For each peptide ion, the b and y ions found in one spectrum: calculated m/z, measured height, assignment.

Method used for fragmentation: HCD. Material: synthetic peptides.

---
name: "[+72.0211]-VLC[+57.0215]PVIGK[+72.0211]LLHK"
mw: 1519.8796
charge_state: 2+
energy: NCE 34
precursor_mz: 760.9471
peaks:
- [147.1128, 14, "y_1"]
- [172.0968, 5, "b_1"]
- [284.1717, 15, "y_2"]
- [285.1809, 38, "b_2"]
- [397.2558, 5, "y_3"]
- [440.7844, 2, "y_7++"]
- [490.3186, 2, "y_8++"]
- [510.3398, 6, "y_4"]
- [538.8450, 18, "y_9++"]
- [710.4559, 5, "y_5"]
- [767.4774, 40, "y_6"]
- [811.4382, 2, "b_7"]
- [880.5615, 37, "y_7"]
- [979.6299, 10, "y_8"]
- [1076.6826, 100, "y_9"]

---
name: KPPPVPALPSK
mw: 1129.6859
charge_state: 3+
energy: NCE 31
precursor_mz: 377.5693
peaks:
- [147.1128, 71, "y_1"]
- [162.1075, 8, "b_3++"]
- [210.6339, 16, "b_4++"]
- [222.6445, 3, "y_4++"]
- [226.1550, 14, "b_2"]
- [234.1448, 37, "y_2"]
- [306.6894, 100, "y_6++"]
- [308.6945, 1, "b_6++"]
- [323.2078, 52, "b_3"]
- [331.1976, 69, "y_3"]
- [356.2236, 1, "y_7++"]
- [420.2605, 66, "b_4"]
- [444.2816, 17, "y_4"]
- [515.3188, 39, "y_5"]
- [519.3289, 50, "b_5"]
- [612.3715, 93, "y_6"]
- [687.4188, 12, "b_7"]

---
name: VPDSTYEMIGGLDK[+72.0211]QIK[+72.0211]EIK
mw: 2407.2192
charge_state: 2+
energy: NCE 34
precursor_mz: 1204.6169
peaks:
- [147.1128, 40, "y_1"]
- [197.1284, 19, "b_2"]
- [260.1969, 42, "y_2"]
- [312.1554, 31, "b_3"]
- [389.2395, 13, "y_3"]
- [399.1874, 14, "b_4"]
- [500.2351, 18, "b_5"]
- [589.3555, 85, "y_4"]
- [663.2985, 16, "b_6"]
- [702.4396, 43, "y_5"]
- [792.3410, 38, "b_7"]
- [830.4982, 15, "y_6"]
- [923.3815, 21, "b_8"]
- [1030.6143, 37, "y_7"]
- [1036.4656, 17, "b_9"]
- [1145.6412, 23, "y_8"]
- [1258.7253, 10, "y_9"]
- [1315.7467, 19, "y_10"]
- [1372.7682, 100, "y_11"]
- [1485.8523, 40, "y_12"]
- [1616.8928, 21, "y_13"]
- [1745.9353, 14, "y_14"]

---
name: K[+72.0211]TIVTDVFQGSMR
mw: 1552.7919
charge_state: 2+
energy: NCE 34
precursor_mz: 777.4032
peaks:
- [175.1190, 100, "y_1"]
- [302.1711, 63, "b_2"]
- [415.2551, 50, "b_3"]
- [450.2129, 12, "y_4"]
- [578.2715, 10, "y_5"]
- [725.3399, 27, "y_6"]
- [824.4083, 35, "y_7"]
- [939.4353, 19, "y_8"]
- [1040.4829, 50, "y_9"]
- [1139.5514, 54, "y_10"]
- [1252.6354, 24, "y_11"]

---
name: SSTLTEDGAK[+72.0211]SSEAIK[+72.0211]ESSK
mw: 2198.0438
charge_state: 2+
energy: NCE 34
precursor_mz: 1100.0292
peaks:
- [234.1448, 14, "y_2"]
- [276.1190, 22, "b_3"]
- [321.1768, 41, "y_3"]
- [450.2195, 26, "y_4"]
- [490.2508, 10, "b_5"]
- [650.3356, 100, "y_5"]
- [734.3203, 9, "b_7"]
- [763.4196, 23, "y_6"]
- [834.4567, 32, "y_7"]
- [963.4993, 9, "y_8"]
- [1050.5314, 40, "y_9"]
- [1137.5634, 59, "y_10"]
- [1337.6794, 33, "y_11"]
- [1465.7380, 26, "y_13"]
- [1580.7650, 16, "y_14"]
- [1709.8076, 14, "y_15"]